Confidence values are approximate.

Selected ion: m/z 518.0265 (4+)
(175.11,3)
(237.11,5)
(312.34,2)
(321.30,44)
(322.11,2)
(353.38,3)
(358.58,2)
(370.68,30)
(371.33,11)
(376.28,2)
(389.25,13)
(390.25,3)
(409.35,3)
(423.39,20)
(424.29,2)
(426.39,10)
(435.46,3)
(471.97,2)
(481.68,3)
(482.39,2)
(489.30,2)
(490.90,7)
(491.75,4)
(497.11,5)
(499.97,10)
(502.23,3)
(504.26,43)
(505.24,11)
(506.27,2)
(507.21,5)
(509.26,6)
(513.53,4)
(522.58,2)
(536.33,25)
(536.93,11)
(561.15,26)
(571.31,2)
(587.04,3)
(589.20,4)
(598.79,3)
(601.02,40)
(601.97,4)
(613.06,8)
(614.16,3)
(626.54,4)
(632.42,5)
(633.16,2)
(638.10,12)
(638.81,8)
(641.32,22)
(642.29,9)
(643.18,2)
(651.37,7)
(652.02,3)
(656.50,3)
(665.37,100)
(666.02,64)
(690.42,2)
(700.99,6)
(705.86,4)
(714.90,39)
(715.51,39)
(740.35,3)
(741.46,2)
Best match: (+229.16)-EK(+229.16)EPEEEVHDLTR
Confidence: 99%
PTMs: a TMT 6/10/11-plex tag on the N-terminus and a TMT 6/10/11-plex tag on K2
Chemical formula: C83[13C]8H147N21[15N]2O31
Matched intensity: 62%
Taxon: Rattus norvegicus
Residues the ladder does not order: E1-E3, P4-E5, L11-T12
Assignments: 175.11: y1, 389.25: y3, 504.26: y4, 641.32: y5, 321.30: y5++, 740.35: y6, 370.68: y6++, 499.97: y8++, 423.39: b3++, 536.33: b5++, 601.02: b6++, 665.37: b7++, 714.90: b8++, 561.15: b10+++, 426.39: y7-H2O++, 390.25: y3 iso1, 505.24: y4 iso1, 642.29: y5 iso1, 741.46: y6 iso1

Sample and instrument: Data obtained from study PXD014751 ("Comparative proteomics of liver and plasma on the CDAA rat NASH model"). Sample: Rattus norvegicus. Recorded for this sample: strain: Han Wistar (RjHan:WI); time: 12 weeks on diet; diet: CDAA and CSAA animals mixed in one TMT plex. Proteins were digested with trypsin. Fragmentation: CID; instrument: Orbitrap Fusion Lumos. The fragment scans are low resolution (about ±0.5 m/z).